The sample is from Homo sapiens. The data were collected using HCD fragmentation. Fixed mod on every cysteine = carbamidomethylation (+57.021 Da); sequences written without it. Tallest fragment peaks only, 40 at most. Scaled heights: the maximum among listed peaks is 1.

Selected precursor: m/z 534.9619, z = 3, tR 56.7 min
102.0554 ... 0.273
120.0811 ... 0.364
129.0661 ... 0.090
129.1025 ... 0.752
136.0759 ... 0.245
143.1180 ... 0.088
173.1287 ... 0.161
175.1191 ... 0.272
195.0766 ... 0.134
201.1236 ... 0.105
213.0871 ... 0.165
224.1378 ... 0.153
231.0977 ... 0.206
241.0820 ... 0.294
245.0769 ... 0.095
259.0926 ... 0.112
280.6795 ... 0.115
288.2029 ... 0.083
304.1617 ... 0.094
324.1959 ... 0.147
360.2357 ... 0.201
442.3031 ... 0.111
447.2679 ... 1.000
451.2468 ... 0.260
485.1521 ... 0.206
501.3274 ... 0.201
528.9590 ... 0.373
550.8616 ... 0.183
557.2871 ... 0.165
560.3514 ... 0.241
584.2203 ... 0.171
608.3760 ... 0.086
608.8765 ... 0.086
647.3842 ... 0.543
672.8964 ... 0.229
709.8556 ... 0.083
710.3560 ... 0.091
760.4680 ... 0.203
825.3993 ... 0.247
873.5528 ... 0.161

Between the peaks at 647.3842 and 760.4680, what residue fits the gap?
For a gap of 113.0838, the match is leucine or isoleucine (L/I), with residue mass 113.0841.

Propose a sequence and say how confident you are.
1) EEEDVKLLSISGKR [99%]

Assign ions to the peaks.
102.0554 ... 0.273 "a1"
120.0811 ... 0.364 "?"
129.0661 ... 0.090 "?"
129.1025 ... 0.752 "?"
136.0759 ... 0.245 "?"
143.1180 ... 0.088 "?"
173.1287 ... 0.161 "int LS-CO"
175.1191 ... 0.272 "y1"
195.0766 ... 0.134 "?"
201.1236 ... 0.105 "int LS"
213.0871 ... 0.165 "?"
224.1378 ... 0.153 "y4(2+)"
231.0977 ... 0.206 "a2"
241.0820 ... 0.294 "b2-H2O"
245.0769 ... 0.095 "int ED"
259.0926 ... 0.112 "b2"
280.6795 ... 0.115 "y5(2+)"
288.2029 ... 0.083 "?"
304.1617 ... 0.094 "?"
324.1959 ... 0.147 "y6(2+)"
360.2357 ... 0.201 "y3"
442.3031 ... 0.111 "int KLLS"
447.2679 ... 1.000 "y4"
451.2468 ... 0.260 "?"
485.1521 ... 0.206 "b4-H2O"
501.3274 ... 0.201 "y9(2+)"
528.9590 ... 0.373 "parent-H2O(3+)"
550.8616 ... 0.183 "y10(2+)"
557.2871 ... 0.165 "?"
560.3514 ... 0.241 "y5"
584.2203 ... 0.171 "b5-H2O"
608.3760 ... 0.086 "y11(2+)"
608.8765 ... 0.086 "y11(2+) isotope"
647.3842 ... 0.543 "y6"
672.8964 ... 0.229 "y12(2+)"
709.8556 ... 0.083 "?"
710.3560 ... 0.091 "?"
760.4680 ... 0.203 "y7"
825.3993 ... 0.247 "b7-H2O"
873.5528 ... 0.161 "y8"

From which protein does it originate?
Nucleophosmin (NPM1, P06748), residues 129 to 142.